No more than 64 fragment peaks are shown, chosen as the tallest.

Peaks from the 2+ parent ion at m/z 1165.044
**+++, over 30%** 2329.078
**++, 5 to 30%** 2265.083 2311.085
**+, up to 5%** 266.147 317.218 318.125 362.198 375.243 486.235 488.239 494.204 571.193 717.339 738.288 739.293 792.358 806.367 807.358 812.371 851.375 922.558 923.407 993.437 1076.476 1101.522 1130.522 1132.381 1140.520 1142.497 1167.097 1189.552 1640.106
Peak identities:
1076.476,y(11)
1189.552,y(12) +L
738.288,b(7)
851.375,b(8) +I
993.437,b(10) +AA
1140.520,b(11) +F
2329.078,precursor
Assignment: M(+15.99)PASFGMIAAFLGDLDNSDGVGK (30%); alternatively MPASFGM(+15.99)IAAFLGDLDNSDGVGK (25%); alternatively none of these (45%)
Localization is not certain.
Neutral mass: 2328.073 Da

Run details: Protein cleavage by trypsin. Acquisition was done on timsTOF Pro.